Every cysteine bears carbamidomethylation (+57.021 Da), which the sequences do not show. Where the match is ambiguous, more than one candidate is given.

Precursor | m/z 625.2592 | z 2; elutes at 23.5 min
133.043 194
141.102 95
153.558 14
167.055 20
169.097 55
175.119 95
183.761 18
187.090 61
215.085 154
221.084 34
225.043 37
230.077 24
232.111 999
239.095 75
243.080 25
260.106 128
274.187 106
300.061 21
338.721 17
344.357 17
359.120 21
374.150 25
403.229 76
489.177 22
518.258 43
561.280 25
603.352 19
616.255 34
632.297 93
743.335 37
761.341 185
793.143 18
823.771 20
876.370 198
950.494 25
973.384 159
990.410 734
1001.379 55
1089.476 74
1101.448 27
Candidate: CVNDENDEVR
Probability correct: 99%
Formula: C47H76N16O22S | Explained intensity: 80% | Bonds covered: 9 of 9 | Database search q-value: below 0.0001 | Source protein: Coatomer subunit gamma (EHI_012500, A0A8U0WP21) | Position in protein: 507-516 | Taxon: Entamoeba histolytica | Order taken from the database: none
Annotation:
ion	m/z
a1	133.043
y1	175.119
internal ND	230.077
a2	232.111
b2	260.106
y2	274.187
internal NDE	359.120
b3	374.150
y3	403.229
b4	489.177
y4	518.258
p-H2O^2	616.255
y5	632.297
y6-H2O	743.335
y6	761.341
y7	876.370
y8-NH3	973.384
y8	990.410
y9	1089.476

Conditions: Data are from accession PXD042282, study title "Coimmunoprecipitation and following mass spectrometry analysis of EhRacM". The sample was prepared from Entamoeba histolytica HM-1:IMSS. Sample details: strain: HM-1:IMSS; material: trophozoites; genotype: HA-EhRacM overexpression; treatment: DSP crosslinking; medium: BIS medium; extract: anti-HA co-immunoprecipitation eluate. Proteins were digested with trypsin. Which instrument? Orbitrap Fusion Lumos.